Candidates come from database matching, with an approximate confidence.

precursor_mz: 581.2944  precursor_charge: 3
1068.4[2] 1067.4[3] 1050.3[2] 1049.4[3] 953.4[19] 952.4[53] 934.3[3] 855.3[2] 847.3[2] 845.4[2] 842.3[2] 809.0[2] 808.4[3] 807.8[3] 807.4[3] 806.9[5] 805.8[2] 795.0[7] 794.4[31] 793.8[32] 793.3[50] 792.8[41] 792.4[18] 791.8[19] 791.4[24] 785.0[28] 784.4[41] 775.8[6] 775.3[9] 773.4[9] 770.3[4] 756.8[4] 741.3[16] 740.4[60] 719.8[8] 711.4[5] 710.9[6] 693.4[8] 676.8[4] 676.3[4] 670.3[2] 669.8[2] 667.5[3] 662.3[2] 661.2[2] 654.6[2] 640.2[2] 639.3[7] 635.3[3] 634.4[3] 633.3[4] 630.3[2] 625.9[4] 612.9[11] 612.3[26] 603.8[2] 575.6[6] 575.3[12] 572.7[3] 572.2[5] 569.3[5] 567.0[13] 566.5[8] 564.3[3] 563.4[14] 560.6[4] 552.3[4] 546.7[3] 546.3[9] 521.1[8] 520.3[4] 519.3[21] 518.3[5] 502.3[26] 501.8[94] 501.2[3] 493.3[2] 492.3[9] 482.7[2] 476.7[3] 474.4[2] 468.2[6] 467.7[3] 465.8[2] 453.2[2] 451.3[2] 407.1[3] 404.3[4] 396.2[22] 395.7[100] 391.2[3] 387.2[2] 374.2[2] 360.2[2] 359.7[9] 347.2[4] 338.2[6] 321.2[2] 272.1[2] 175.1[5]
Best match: (tmtpro)-VDRDPDTFTSER
Confidence: 99%
Mods: a TMTpro tag on the N-terminus
Chemical formula: C67[13C]7H117N19[15N]2O27
Monoisotopic mass: 1740.8603 Da
Mass error: +0.6 ppm
Explained intensity: 50%
Backbone bonds with an ion: 11 of 11
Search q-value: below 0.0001
Protein match: Putative cytochrome P450 hydroxylase (KY5_2597, A0A291Q7Z9)
Neutral mass: 1740.861 Da
Residues whose order the peaks leave open: none
Annotation: 395.7 -> b4^2, 501.8 -> b6^2, 740.4 -> y6, 952.4 -> y8, 784.4 -> b11^2, 612.3 -> y10^2, 519.3 -> b2, 953.4 -> y8 iso1, 741.3 -> y6 iso1, 575.3 -> prec-H2O^3, 773.4 -> b4-NH3, 775.3 -> b11-H2O^2, 492.3 -> y4, 719.8 -> b10^2, 639.3 -> y5, 175.1 -> y1, 625.9 -> b8^2, 676.3 -> b9^2, 520.3 -> b2 iso1, 404.3 -> b1, 552.3 -> b7^2, 476.7 -> y8^2, 391.2 -> y3, 1067.4 -> y9, 1068.4 -> y9 iso1, 855.3 -> y7, 493.3 -> y4 iso1, 669.8 -> y11^2, 640.2 -> y5 iso1

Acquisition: The sample was obtained from Streptomyces formicae. Experimental condition: material: whole-cell biomass; medium: SFM agar; time: 5 days growth. The peptides result from digestion with trypsin. MS/MS on Orbitrap Eclipse, fragmentation by CID. Fragment masses are of low resolution, good to about 0.5 m/z.